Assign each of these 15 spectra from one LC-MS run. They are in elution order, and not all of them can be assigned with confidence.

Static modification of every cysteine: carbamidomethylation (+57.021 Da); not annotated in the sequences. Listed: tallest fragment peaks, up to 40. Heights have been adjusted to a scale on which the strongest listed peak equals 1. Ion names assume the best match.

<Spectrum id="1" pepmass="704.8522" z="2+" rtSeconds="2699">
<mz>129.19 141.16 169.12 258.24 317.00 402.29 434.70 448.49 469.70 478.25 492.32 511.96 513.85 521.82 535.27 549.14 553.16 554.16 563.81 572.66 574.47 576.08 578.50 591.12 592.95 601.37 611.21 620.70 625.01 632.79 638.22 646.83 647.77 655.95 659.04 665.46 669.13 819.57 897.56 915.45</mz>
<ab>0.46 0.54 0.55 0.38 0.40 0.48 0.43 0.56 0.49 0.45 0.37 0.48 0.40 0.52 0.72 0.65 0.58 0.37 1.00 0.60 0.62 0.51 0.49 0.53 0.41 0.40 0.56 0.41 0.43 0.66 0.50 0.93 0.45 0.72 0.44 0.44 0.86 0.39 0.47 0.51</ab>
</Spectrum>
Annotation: 669.13 -> y5; 169.12 -> b2; 611.21 -> b6; 915.45 -> y8-H3PO4; 141.16 -> a2; 655.95 -> prec-H3PO4++
Best candidate: APVKSQES(ph)INQK (about even) or APVKS(ph)QESINQK (about even)
These differ only in where the modification sits.

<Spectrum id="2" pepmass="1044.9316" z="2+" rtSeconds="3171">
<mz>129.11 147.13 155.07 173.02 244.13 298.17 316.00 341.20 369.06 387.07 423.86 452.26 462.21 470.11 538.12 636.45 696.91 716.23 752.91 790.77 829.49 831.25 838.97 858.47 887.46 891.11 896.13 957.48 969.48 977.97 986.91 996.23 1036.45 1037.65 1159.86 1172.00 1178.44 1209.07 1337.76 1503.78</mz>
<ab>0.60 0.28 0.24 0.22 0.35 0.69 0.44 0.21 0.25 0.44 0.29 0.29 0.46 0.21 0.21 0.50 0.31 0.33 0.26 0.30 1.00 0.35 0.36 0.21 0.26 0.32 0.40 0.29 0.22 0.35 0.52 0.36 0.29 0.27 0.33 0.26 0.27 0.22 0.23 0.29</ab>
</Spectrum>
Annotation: 147.13 -> y1; 462.21 -> y4; 716.23 -> y6; 829.49 -> y7; 752.91 -> y13++; 887.46 -> y16++; 316.00 -> b3; 387.07 -> b4; 129.11 -> y1-H2O; 244.13 -> y2-NH3; 1503.78 -> y14-H3PO4; 896.13 -> y17-H3PO4++; 298.17 -> b3-H2O; 369.06 -> b4-H2O; 470.11 -> b5-H2O; 173.02 -> a2; 996.23 -> prec-H3PO4++
Best candidate: EADATPDDDRSSISS(ph)NSNK (less likely) or EADATPDDDRSS(ph)ISSNSNK (less likely) or EADATPDDDRS(ph)SISSNSNK (less likely) or EADAT(ph)PDDDRSSISSNSNK (less likely)
These differ only in where the modification sits.

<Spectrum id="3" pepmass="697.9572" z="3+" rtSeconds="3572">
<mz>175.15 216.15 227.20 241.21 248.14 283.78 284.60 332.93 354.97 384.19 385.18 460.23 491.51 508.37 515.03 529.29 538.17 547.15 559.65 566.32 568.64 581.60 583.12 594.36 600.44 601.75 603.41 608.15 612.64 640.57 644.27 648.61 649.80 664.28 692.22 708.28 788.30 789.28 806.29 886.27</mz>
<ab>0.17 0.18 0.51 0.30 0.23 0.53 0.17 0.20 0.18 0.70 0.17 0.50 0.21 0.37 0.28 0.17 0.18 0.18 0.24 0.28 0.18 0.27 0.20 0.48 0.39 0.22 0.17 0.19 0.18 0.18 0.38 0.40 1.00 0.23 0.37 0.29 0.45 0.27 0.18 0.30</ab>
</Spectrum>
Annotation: 248.14 -> y2; 460.23 -> y4; 886.27 -> y8; 806.29 -> b7; 568.64 -> b10++; 529.29 -> y5-H3PO4; 384.19 -> b4-H3PO4; 241.21 -> b5-H3PO4++; 594.36 -> b6-H3PO4; 354.97 -> b7-H3PO4++; 216.15 -> a2; 664.28 -> a6; 708.28 -> b7-H3PO4 or y14-H3PO4++; 788.30 -> y8-H3PO4 or b7-H2O; 385.18 -> b4-H3PO4 isotope
Best candidate: RSAS(ph)PINTNNASGDS(ph)PDTK (more likely than not) or RSAS(ph)PINTNNAS(ph)GDSPDTK (less likely) or RS(ph)ASPINTNNASGDS(ph)PDTK (less likely)
These differ only in where the modification sits.

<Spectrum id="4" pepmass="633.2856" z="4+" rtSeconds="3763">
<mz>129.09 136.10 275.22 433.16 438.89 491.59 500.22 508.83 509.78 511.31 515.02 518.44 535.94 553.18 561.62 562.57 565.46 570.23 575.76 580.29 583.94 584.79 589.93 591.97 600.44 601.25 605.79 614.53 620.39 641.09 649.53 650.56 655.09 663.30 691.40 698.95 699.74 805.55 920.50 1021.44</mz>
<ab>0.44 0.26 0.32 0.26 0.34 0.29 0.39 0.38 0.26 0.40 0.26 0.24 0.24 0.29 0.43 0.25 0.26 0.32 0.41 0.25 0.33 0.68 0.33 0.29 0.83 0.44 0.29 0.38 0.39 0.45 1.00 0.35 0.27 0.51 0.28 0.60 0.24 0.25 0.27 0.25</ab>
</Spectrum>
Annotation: 275.22 -> y2; 620.39 -> y5; 691.40 -> y6; 805.55 -> y7; 920.50 -> y8; 1021.44 -> y9; 511.31 -> y9++; 663.30 -> b11++; 698.95 -> b12++; 129.09 -> y1-H2O; 491.59 -> y14+++ or y4; 614.53 -> b11-H3PO4++ or y17+++
Best candidate: T(ph)NTHRSNS(ph)GPIAITDNAETDKK (less likely) or T(ph)NTHRS(ph)NSGPIAITDNAETDKK (less likely) or TNTHRS(ph)NS(ph)GPIAITDNAETDKK (less likely) or TNT(ph)HRSNS(ph)GPIAITDNAETDKK (less likely)
These differ only in where the modification sits.

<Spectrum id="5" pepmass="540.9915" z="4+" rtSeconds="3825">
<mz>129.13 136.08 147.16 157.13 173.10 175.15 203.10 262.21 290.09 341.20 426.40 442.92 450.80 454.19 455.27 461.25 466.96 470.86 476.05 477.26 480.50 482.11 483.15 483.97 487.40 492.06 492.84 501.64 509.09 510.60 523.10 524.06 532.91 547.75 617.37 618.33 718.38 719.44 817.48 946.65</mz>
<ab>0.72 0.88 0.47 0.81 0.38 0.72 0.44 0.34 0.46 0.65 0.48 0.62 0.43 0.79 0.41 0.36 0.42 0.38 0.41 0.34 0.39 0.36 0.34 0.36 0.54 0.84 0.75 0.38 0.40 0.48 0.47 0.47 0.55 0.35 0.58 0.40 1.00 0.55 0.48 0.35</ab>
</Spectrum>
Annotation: 147.16 -> y1; 341.20 -> y3; 454.19 -> y4; 617.37 -> y5; 718.38 -> y6; 817.48 -> y7; 946.65 -> y8; 203.10 -> b2; 290.09 -> b3; 129.13 -> y1-H2O; 175.15 -> a2; 262.21 -> a3; 136.08 -> Imm-Y; 719.44 -> y6 isotope
Best candidate: SDSKT(ph)PNSGTCEVTYIGHK (about even) or SDSKTPNS(ph)GTCEVTYIGHK (less likely) or SDSKTPNSGT(ph)CEVTYIGHK (less likely) or SDS(ph)KTPNSGTCEVTYIGHK (less likely)
These differ only in where the modification sits.

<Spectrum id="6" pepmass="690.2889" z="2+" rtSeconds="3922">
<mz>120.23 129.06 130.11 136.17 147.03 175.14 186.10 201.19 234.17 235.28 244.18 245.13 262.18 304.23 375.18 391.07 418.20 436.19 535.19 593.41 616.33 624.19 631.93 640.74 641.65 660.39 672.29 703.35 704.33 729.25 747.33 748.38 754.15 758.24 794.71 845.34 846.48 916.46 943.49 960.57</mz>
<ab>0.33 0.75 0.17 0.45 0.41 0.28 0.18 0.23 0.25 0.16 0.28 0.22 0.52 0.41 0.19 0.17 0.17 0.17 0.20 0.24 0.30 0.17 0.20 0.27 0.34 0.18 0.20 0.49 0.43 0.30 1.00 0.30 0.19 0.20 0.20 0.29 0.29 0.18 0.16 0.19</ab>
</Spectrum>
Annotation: 262.18 -> y2; 758.24 -> y6; 845.34 -> y7; 436.19 -> b4; 535.19 -> b5; 244.18 -> y2-H2O; 660.39 -> y6-H3PO4; 747.33 -> y7-H3PO4; 960.57 -> y9-H3PO4; 304.23 -> b3-H2O; 418.20 -> b4-H2O; 147.03 -> a2; 175.14 -> y1 or b2; 641.65 -> prec-H3PO4++; 120.23 -> Imm-F; 748.38 -> y7-H3PO4 isotope
Best candidate: SSFNVSS(ph)NNTSR (about even) or SSFNVSSNNT(ph)SR (about even) or SSFNVSSNNTS(ph)R (less likely)
These differ only in where the modification sits.

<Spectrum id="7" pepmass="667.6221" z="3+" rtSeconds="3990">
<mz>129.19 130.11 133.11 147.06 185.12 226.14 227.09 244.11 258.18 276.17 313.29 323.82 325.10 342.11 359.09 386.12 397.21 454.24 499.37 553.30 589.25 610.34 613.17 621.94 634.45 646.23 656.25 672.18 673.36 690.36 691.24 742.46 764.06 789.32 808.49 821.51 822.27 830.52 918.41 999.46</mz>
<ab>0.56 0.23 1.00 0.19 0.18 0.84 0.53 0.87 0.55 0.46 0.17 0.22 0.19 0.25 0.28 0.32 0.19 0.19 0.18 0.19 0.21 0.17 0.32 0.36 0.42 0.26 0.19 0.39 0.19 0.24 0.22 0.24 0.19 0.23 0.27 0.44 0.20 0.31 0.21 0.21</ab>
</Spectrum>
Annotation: 147.06 -> y1; 276.17 -> y2; 244.11 -> b2; 359.09 -> b3; 129.19 -> y1-H2O; 589.25 -> y5-H3PO4; 690.36 -> y6-H3PO4; 789.32 -> y7-H3PO4; 918.41 -> y8-H3PO4; 830.52 -> y15-H3PO4++; 226.14 -> b2-H2O; 342.11 -> b3-NH3; 621.94 -> y11-H3PO4++ or y10++
Best candidate: DQDQSSPKVEVTS(ph)EDEK (highly likely) or DQDQSSPKVEVT(ph)SEDEK (less likely)
These differ only in where the modification sits.
Modified residues: phosphorylation on S13; Error: +9.3 ppm

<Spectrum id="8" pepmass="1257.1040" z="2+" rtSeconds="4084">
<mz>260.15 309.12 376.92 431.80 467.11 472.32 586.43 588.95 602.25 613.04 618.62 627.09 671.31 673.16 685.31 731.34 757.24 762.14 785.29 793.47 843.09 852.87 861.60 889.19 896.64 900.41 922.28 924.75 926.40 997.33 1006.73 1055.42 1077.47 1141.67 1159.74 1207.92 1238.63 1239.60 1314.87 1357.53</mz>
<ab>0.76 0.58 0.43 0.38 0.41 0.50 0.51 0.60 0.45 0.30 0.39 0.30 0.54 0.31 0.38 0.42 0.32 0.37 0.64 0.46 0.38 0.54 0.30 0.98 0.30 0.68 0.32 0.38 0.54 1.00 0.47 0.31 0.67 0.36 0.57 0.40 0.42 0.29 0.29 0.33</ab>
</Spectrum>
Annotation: 260.15 -> y2; 472.32 -> y4; 586.43 -> y5; 673.16 -> y6; 1055.42 -> y9; 1141.67 -> y11-H3PO4; 1238.63 -> y12-H3PO4; 900.41 -> b9-H2O; 1207.92 -> prec-H3PO4++
Best candidate: IKSSTSVQSSATPPSNTS(ph)SNPDIK (less likely) or IKSSTSVQSSATPPS(ph)NTSSNPDIK (less likely) or IKS(ph)STSVQSSATPPSNTSSNPDIK (less likely) or IKSS(ph)TSVQSSATPPSNTSSNPDIK (less likely)
These differ only in where the modification sits.

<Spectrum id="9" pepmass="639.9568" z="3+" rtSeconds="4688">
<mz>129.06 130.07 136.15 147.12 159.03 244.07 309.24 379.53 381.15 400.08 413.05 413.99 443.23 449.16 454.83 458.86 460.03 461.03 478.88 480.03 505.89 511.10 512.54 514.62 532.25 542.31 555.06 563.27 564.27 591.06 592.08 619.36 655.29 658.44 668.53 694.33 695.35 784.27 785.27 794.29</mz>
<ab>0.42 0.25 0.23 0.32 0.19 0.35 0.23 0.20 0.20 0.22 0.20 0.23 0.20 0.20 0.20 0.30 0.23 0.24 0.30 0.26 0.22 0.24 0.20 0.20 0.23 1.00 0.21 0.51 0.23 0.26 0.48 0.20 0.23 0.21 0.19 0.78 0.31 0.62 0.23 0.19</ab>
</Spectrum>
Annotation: 147.12 -> y1; 563.27 -> y5; 694.33 -> y6; 511.10 -> y9++; 244.07 -> b2; 655.29 -> b5; 784.27 -> b6; 129.06 -> y1-H2O or a1; 449.16 -> y4 or b7++; 564.27 -> y5 isotope; 695.35 -> y6 isotope; 785.27 -> b6 isotope
Best candidate: RST(ph)TEELNNVMNNTSK (about even) or RS(ph)TTEELNNVMNNTSK (less likely) or RSTT(ph)EELNNVMNNTSK (less likely)
These differ only in where the modification sits.

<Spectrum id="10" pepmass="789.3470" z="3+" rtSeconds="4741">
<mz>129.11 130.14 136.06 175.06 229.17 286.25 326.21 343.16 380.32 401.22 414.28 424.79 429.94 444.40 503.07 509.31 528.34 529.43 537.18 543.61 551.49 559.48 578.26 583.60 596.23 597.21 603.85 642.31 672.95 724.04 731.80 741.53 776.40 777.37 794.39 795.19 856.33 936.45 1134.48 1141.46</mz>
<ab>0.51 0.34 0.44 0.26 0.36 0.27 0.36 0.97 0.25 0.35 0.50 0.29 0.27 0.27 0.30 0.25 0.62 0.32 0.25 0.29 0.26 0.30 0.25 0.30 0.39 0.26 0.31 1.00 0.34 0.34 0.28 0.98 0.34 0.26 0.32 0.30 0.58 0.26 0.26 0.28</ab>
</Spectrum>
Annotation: 175.06 -> y1; 343.16 -> y3; 414.28 -> y4; 528.34 -> y5; 642.31 -> y6; 741.53 -> y7; 856.33 -> y8; 672.95 -> y12++; 509.31 -> b4; 596.23 -> b5; 794.39 -> b7; 229.17 -> y2-NH3; 326.21 -> y3-NH3; 578.26 -> b5-H2O
Best candidate: NEQHSPTVESS(ph)SFDVNNAPAR (less likely) or NEQHSPTVESSS(ph)FDVNNAPAR (less likely) or NEQHSPTVES(ph)SSFDVNNAPAR (less likely)
These differ only in where the modification sits.

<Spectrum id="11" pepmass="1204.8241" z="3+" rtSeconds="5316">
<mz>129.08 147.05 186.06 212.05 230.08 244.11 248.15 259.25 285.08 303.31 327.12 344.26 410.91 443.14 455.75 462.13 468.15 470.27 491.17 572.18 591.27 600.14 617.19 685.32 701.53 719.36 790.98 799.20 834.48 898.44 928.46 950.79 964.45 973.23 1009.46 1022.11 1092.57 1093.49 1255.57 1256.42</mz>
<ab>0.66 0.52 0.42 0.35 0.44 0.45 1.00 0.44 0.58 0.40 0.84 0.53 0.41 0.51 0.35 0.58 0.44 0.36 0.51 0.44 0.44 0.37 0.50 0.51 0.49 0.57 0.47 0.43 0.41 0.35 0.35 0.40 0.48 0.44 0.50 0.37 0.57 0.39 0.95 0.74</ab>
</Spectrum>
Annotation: 147.05 -> y1; 248.15 -> y2; 462.13 -> y4; 591.27 -> y5; 719.36 -> y6; 834.48 -> y7; 1092.57 -> y9; 1255.57 -> y10; 129.08 -> b2; 186.06 -> b3; 443.14 -> b6; 1093.49 -> y9 isotope; 1256.42 -> y10 isotope
Best candidate: GAGADATDTQEQDDVGGSGTT(ph)QNTYEEDQEDVTK (less likely) or GAGADATDTQEQDDVGGS(ph)GTTQNTYEEDQEDVTK (less likely) or GAGADATDT(ph)QEQDDVGGSGTTQNTYEEDQEDVTK (less likely) or GAGADATDTQEQDDVGGSGTTQNT(ph)YEEDQEDVTK (less likely)
These differ only in where the modification sits.

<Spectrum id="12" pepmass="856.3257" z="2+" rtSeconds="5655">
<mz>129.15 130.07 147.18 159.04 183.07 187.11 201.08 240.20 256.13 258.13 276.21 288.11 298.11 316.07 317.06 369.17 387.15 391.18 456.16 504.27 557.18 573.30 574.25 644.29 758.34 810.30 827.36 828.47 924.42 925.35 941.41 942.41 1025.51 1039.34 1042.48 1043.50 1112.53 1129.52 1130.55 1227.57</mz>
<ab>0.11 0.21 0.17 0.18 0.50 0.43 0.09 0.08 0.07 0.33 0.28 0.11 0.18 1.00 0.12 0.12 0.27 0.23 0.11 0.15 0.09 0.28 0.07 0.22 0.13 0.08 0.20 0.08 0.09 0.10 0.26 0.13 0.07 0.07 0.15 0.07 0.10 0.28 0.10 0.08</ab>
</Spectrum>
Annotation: 147.18 -> y1; 504.27 -> y4; 187.11 -> b2; 316.07 -> b3; 387.15 -> b4; 129.15 -> y1-H2O; 130.07 -> y1-NH3; 1025.51 -> y8-H3PO4; 1227.57 -> y10-H3PO4; 298.11 -> b3-H2O; 369.17 -> b4-H2O; 456.16 -> b5-H2O; 159.04 -> a2; 288.11 -> a3
Best candidate: EGEASDRS(ph)S(ph)EM(ox)LPK (less likely) or EGEAS(ph)DRS(ph)SEM(ox)LPK (less likely) or EGEAS(ph)DRSS(ph)EM(ox)LPK (less likely)
These differ only in where the modification sits.

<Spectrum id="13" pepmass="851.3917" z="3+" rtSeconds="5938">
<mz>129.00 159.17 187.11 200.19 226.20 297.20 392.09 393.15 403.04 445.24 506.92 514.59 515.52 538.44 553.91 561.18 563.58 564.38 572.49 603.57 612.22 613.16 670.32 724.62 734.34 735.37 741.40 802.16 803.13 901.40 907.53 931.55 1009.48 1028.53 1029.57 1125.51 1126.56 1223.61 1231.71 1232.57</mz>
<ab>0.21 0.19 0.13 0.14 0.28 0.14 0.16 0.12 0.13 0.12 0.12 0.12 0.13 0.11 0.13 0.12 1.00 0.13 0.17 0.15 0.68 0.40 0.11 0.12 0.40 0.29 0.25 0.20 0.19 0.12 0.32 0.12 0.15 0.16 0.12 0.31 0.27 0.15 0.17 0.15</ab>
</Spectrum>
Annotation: 734.34 -> y6; 901.40 -> y7; 515.52 -> y8++; 1223.61 -> y10; 612.22 -> y10++; 297.20 -> b3; 741.40 -> b7; 1028.53 -> y9-H3PO4; 1125.51 -> y10-H3PO4; 907.53 -> b9-H3PO4; 1231.71 -> b12-H3PO4; 563.58 -> y10-H3PO4++ or y9++; 1232.57 -> b12-H3PO4 isotope
Best candidate: APKPPSYPS(ph)PVQPPQS(ph)PSFNNR (highly likely)
Modified residues: phosphorylation on S9 and phosphorylation on S16; Error: +9.2 ppm

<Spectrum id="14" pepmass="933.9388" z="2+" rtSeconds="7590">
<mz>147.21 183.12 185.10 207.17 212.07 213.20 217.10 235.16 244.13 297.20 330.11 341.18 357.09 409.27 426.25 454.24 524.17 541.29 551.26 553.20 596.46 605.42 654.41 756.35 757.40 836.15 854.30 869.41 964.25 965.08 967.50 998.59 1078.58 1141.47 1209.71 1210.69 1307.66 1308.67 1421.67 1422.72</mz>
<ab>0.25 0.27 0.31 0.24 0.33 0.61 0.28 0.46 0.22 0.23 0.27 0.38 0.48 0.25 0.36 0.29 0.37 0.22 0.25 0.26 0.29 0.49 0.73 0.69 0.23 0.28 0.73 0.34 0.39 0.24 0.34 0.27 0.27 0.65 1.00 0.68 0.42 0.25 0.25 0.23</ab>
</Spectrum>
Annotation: 147.21 -> y1; 357.09 -> y3; 524.17 -> y4; 854.30 -> y7; 967.50 -> y8; 1307.66 -> y11; 654.41 -> y11++; 235.16 -> b2; 426.25 -> y4-H3PO4; 541.29 -> y5-H3PO4; 756.35 -> y7-H3PO4; 869.41 -> y8-H3PO4; 998.59 -> y9-H3PO4; 1078.58 -> y9-H2O; 1209.71 -> y11-H3PO4; 605.42 -> y11-H3PO4++; 1421.67 -> y13-H3PO4; 217.10 -> b2-H2O; 330.11 -> b3-H2O; 207.17 -> a2; 757.40 -> y7-H3PO4 isotope; 1308.67 -> y11 isotope
Best candidate: FSIPDPNEISQDS(ph)PLK (almost certain)
Modified residues: phosphorylation on S13; Error: +9.8 ppm

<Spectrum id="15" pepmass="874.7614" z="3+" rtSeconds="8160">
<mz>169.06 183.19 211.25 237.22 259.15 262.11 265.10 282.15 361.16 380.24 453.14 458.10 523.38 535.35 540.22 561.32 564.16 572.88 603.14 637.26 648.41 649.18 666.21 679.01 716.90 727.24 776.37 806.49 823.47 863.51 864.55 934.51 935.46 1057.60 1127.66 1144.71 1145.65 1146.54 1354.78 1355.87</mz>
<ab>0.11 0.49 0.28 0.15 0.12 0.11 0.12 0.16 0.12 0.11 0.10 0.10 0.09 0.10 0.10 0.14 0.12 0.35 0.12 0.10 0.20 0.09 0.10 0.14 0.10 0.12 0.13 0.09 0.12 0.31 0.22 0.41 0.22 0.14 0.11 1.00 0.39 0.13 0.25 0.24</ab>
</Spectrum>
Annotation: 262.11 -> y2; 361.16 -> y3; 561.32 -> y5; 648.41 -> y6; 776.37 -> y7; 863.51 -> y8; 934.51 -> y9; 1144.71 -> y11; 572.88 -> y11++; 1354.78 -> y13; 265.10 -> b2; 666.21 -> b5; 1127.66 -> y11-NH3; 237.22 -> a2; 864.55 -> y8 isotope; 1145.65 -> y11 isotope; 1355.87 -> y13 isotope
Best candidate: TYS(ph)FSSSVSGNAPLPLASQSSLVSR (about even) or TYSFS(ph)SSVSGNAPLPLASQSSLVSR (less likely) or TY(ph)SFSSSVSGNAPLPLASQSSLVSR (less likely) or T(ph)YSFSSSVSGNAPLPLASQSSLVSR (less likely)
These differ only in where the modification sits.

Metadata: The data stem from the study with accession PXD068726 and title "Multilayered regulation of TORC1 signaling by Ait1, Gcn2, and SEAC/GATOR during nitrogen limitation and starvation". Source organism: Saccharomyces cerevisiae. Digestion: trypsin. Data acquired on Orbitrap Fusion Lumos. Fragment tolerance: 0.5 m/z.